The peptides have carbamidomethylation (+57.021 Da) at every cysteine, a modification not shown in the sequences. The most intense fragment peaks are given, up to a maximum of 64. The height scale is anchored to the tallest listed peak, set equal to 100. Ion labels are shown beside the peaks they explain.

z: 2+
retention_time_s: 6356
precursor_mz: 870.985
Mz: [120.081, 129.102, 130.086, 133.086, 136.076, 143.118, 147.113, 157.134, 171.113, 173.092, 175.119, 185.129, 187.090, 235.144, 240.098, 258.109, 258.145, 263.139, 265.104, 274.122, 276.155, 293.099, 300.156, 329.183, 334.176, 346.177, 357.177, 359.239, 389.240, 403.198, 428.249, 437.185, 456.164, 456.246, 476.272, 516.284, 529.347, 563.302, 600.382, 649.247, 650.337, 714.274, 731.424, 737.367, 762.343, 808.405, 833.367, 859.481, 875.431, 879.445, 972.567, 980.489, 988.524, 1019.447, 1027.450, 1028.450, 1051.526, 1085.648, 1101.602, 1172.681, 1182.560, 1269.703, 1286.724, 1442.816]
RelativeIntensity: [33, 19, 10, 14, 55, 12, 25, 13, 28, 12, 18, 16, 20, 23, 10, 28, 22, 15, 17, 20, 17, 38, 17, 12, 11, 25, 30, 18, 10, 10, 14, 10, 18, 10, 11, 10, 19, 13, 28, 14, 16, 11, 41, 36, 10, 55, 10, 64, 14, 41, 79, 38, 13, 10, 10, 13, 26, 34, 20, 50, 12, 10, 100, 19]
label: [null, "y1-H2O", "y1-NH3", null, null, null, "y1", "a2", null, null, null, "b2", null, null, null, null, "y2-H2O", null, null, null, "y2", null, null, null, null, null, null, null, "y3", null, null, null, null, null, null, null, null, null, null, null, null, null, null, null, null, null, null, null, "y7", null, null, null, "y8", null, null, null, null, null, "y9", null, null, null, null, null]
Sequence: ALLNEVIILEDELEK
Confidence: 90%
Modifications: none
Calculated mass: 1739.9557 Da
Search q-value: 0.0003
Protein match: Vezatin (Vezt, Q3ZK22)
Protein positions: 439-453
Measured neutral mass: 1739.955 Da
Order not shown by the fragments: A1-L2, L3-V6, L9-E12
Likely interfering peptide: VAEGVNSLLQMAGLLAR, charge 2, m/z 871.49; its peaks: 171.113 b2; 175.119 y1; 300.156 b3; 357.177 b4; 359.239 y3; 456.246 b5; 529.347 y5; 600.382 y6; 731.424 y7; 859.481 y8; 972.567 y9; 1085.648 y10; 1172.681 y11; 1286.724 y12; 1442.816 y14

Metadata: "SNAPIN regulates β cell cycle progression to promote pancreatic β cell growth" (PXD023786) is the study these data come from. The sample analysed here came from Mus musculus. The sample: strain: Min6; material: pancreatic beta cell line cells; treatment: anti-Flag pull-down; extract: Flag immunoprecipitation eluate. Enzymatic digestion was performed using trypsin. Acquired on Orbitrap Fusion Lumos with HCD.